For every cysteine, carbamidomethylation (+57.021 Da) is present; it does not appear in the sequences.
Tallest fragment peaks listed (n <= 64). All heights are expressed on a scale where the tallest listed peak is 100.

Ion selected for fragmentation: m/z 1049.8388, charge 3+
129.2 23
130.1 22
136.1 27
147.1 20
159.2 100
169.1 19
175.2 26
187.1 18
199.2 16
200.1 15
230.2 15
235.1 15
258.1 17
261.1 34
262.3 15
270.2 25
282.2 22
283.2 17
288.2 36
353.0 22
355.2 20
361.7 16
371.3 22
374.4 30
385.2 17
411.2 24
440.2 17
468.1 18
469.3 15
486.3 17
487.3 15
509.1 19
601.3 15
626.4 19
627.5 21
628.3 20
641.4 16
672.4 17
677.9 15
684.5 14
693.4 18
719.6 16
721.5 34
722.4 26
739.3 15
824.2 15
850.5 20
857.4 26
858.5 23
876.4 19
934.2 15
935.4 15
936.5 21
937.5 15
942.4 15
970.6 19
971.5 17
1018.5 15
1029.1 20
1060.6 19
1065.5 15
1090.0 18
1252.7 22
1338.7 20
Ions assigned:
y1 +K	147.1
y3 +GG	261.1
y4 +I	374.4
y7 +PHL	721.5
y10 +SGA	936.5
y11 +E	1065.5
y14 +SAD	1338.7
b3 +PGD	270.2
b4 +T	371.3
b9	857.4
b10 +L	970.6
b15^2	719.6
y1-H2O	129.2
y13^2 or b13^2	626.4
immonium W	159.2
y10 M+1	937.5
Rank 1: PGDTDAATQLPAIEGWWSADESGAPHLIGGK - almost certain
Elemental formula: C139H207N37O47 | Error: +0.0 ppm | Backbone bonds with an ion: 12 of 30 | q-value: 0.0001 | Protein match: Benzoylsuccinyl-CoA thiolase (MSMEI_3753, I7GAN1) | Measured neutral mass: 3146.495 Da

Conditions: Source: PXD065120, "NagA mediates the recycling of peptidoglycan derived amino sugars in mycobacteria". Species: Mycolicibacterium smegmatis. The sample: material: whole cells; medium: Middlebrook 7H9; time: mid-exponential phase (OD600 0.8); genotype: nagA deletion mutant. The proteins had been digested by trypsin. Note that the instrument was Orbitrap Fusion. Fragments were measured at unit resolution, so match them within 0.5 m/z.